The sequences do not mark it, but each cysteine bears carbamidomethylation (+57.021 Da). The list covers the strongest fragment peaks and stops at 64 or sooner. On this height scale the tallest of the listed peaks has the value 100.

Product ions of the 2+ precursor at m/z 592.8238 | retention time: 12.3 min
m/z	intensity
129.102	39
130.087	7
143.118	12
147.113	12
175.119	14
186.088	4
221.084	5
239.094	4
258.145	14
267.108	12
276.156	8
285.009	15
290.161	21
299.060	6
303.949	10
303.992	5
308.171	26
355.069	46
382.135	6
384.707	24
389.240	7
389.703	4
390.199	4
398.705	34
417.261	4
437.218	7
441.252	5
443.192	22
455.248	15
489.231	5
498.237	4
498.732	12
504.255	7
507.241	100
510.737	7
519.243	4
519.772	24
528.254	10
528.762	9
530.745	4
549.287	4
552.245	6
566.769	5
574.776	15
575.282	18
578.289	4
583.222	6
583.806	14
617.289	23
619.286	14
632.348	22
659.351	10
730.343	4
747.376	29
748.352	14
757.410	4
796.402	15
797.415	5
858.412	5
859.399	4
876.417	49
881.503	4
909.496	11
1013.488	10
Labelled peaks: 147.113 = y1 +K; 276.156 = y2 +E; 389.240 = y3 +L; 659.351 = b6; 796.402 = b7 +H; 398.705 = b7++; 909.496 = b8 +L; 455.248 = b8++; 519.772 = b9++ +E; 129.102 = y1-H2O; 130.087 = y1-NH3; 258.145 = y2-H2O; 441.252 = b4-NH3; 389.703 = b7-H2O++; 390.199 = b7-NH3++; 881.503 = a8
Suggested sequence: RSLTNSHLEK
Confidence: probable
Lower-ranked matches: nothing close
Mods: none
Chemical formula: C49H85N17O17
Matched intensity: 25%
Backbone bonds with an ion: 4 of 9
Stretches of unproven order: R1-S6

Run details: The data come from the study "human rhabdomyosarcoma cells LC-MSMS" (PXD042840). The sample analysed here came from Homo sapiens. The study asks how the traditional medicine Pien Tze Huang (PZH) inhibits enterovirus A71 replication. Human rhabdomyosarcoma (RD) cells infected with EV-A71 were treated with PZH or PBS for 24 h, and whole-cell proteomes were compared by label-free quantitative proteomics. Conditions of this sample: strain: RD cell line; EV-A71 strain H; material: cells; medium: DMEM with 2% FBS; treatment: EV-A71 infection + Pien Tze Huang; dose: 20 µg/mL Pien Tze Huang; MOI 0.01; time: 24 h. The protease here was trypsin. Acquired on Q Exactive HF with HCD.